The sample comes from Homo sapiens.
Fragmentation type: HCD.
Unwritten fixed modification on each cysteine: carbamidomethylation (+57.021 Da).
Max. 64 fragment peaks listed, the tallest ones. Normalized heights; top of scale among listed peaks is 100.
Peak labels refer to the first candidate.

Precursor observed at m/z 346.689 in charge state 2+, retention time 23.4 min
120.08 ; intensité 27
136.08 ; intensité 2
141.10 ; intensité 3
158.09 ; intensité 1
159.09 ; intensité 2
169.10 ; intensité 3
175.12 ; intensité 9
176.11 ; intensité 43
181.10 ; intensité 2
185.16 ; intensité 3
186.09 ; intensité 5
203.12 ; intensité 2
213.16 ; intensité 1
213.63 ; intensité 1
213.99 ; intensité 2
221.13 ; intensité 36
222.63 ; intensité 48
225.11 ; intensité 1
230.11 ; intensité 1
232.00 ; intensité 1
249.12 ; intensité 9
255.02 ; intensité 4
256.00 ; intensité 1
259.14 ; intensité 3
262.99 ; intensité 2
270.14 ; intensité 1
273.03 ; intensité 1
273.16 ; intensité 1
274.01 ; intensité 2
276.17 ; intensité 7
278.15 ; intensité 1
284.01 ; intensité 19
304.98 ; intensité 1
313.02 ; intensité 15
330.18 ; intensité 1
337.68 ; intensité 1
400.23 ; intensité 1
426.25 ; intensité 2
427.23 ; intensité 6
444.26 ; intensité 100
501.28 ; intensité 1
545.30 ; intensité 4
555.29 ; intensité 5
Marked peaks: [(175.12, "y1 +R"), (276.17, "y2 +T"), (444.26, "y4 +PA"), (222.63, "y4++"), (545.30, "y5 +T"), (273.16, "y5++"), (249.12, "b2 +FT"), (158.09, "y1-NH3"), (259.14, "y2-NH3"), (330.18, "y3-NH3"), (426.25, "y4-H2O"), (427.23, "y4-NH3"), (213.63, "y4-H2O++"), (221.13, "a2"), (337.68, "prec-H2O++"), (141.10, "int(PA-CO)"), (169.10, "int(PA)"), (270.14, "int(TPA)"), (120.08, "F immonium")]
Top hit: FTPATR [high]
Elemental formula: C31H49N9O9 | Cleavages seen: 4 of 5 | Order not fixed by the main ion series: P3-A4